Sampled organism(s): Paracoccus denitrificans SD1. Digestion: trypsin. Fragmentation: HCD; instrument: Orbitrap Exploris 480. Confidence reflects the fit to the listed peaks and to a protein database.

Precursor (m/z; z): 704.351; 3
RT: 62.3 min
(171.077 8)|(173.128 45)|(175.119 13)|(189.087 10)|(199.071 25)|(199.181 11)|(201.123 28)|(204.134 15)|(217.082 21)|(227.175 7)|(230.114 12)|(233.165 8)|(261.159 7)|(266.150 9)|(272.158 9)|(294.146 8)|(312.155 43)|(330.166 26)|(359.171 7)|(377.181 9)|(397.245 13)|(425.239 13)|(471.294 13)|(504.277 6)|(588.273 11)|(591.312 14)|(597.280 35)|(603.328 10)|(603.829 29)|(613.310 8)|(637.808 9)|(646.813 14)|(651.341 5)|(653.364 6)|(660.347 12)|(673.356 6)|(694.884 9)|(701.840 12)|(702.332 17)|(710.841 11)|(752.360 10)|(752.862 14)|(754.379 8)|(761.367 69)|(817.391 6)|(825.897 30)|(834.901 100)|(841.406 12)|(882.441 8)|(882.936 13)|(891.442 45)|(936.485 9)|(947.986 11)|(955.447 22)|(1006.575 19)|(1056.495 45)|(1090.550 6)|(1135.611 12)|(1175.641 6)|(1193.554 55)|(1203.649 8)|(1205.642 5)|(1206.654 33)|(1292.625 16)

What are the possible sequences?
ESLLFTQVHTNSYSSLER (very high)

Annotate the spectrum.
y1	175.119
y4	504.277
y5	591.312
y6	754.379
y7	841.406
y8	955.447
y9	1056.495
y10	1193.554
y10 2+	597.280
y11	1292.625
y11 2+	646.813
y12 2+	710.841
y13 2+	761.367
y14 2+	834.901
y15 2+	891.442
y16 2+	947.986
b2	217.082
b3	330.166
y10-H2O 2+	588.273
y11-H2O 2+	637.808
y12-H2O 2+	701.840
y12-NH3 2+	702.332
y13-NH3 2+	752.862
y14-H2O 2+	825.897
y15-H2O 2+	882.441
y15-NH3 2+	882.936
b2-H2O	199.071
b3-H2O	312.155
b4-H2O	425.239
b6-H2O	673.356
b13-NH3 2+	752.360
a2	189.087
SL-CO internal	173.128
LL-CO internal	199.181
SL internal	201.123
LL internal	227.175
TQ internal	230.114
LF-CO internal	233.165
LF internal	261.159
FTQ-H2O internal	359.171
FTQ internal	377.181

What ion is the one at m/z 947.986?
Identity of m/z 947.986: y16 2+ - the last 16 residues (LLFTQVHTNSYSSLER), charge 2+.

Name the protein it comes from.
Glucose-1-phosphate adenylyltransferase (glgC, A1BAE7), residues 338 to 355.

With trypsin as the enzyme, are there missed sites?
None present.